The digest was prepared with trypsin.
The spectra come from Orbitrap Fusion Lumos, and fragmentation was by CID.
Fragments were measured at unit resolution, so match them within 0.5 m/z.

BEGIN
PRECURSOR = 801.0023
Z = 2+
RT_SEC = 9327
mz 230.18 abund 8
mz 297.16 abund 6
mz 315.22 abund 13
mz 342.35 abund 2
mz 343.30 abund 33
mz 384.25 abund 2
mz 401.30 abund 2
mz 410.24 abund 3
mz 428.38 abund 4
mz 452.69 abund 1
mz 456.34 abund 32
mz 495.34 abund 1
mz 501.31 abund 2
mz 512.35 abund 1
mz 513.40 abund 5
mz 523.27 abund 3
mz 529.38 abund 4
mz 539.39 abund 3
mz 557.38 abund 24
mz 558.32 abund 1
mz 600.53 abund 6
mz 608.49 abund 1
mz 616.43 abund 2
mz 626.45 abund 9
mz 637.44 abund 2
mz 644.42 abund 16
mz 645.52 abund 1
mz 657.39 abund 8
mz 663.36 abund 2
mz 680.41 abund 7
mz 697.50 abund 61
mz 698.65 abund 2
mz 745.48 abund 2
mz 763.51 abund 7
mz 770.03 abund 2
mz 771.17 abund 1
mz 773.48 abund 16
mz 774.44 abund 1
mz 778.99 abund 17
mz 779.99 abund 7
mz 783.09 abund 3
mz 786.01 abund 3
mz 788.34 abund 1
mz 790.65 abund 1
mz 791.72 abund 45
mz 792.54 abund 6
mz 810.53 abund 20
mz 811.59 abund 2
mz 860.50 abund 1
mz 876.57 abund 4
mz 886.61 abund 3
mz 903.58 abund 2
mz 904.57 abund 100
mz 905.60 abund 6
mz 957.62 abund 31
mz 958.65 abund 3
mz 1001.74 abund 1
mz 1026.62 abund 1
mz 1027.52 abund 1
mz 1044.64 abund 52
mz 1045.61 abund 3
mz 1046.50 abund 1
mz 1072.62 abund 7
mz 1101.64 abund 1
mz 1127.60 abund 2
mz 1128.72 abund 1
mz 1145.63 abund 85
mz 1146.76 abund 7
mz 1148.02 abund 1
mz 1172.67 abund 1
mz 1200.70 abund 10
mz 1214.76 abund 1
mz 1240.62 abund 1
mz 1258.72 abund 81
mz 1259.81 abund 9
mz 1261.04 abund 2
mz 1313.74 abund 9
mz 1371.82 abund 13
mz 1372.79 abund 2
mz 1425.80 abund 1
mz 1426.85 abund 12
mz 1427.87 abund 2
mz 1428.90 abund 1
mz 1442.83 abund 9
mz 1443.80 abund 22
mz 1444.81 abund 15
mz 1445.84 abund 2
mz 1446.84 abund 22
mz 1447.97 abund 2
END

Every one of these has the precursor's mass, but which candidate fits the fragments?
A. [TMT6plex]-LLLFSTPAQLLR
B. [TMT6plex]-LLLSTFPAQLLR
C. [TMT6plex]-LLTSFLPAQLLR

C, [TMT6plex]-LLTSFLPAQLLR. Looking at matched b and y ions, we get 14 for A, 14 for B and 21 for C.

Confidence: near certain, 99%
Ion assignments: y3 401.30; y5 600.53; y6 697.50; y7 810.53; y8 957.62; y9 1044.64; y10 1145.63; y11 1258.72; b1 343.30; b2 456.34; b3 557.38; b4 644.42; b6 904.57; b8 1072.62; b9 1200.70; b10 1313.74; b11 1426.85; y6-NH3 680.41; y10-H2O 1127.60; b3-H2O 539.39; b4-H2O 626.45; b5-H2O 773.48; b6-H2O 886.61; a1 315.22; a2 428.38; a4 616.43; a5 763.51; a6 876.57; prec-H2O++ 791.72; b3 iso1 558.32; b4 iso1 645.52; y6 iso1 698.65; b5-H2O iso1 774.44; y7 iso1 811.59; b6 iso1 905.60; y8 iso1 958.65; y9 iso1 1045.61; y10 iso1 1146.76; y11 iso1 1259.81; b11 iso1 1427.87